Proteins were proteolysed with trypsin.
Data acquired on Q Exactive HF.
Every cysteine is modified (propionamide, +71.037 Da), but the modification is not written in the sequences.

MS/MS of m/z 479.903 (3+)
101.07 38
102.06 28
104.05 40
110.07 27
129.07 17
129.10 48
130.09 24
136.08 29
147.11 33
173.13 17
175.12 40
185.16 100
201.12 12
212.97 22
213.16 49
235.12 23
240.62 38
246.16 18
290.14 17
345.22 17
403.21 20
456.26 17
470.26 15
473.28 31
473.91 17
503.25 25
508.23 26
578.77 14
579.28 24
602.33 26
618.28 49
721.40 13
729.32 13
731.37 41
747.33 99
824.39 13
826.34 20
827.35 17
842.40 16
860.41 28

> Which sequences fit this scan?
* PHCVAQEEQGLR	confident

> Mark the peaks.
731.37 y6, 175.12 y1, 101.07 imm Q, 473.28 y4, 102.06 imm E, 110.07 imm H, 602.33 y5, 508.23 b4, 579.28 b5, 235.12 b2, 345.22 y3, 456.26 y4-NH3, 290.14 b5++, 842.40 y7-NH3

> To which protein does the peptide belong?
Phosphoribosylformylglycinamidine synthase (PFAS, F1N4K1), residues 1054 to 1065.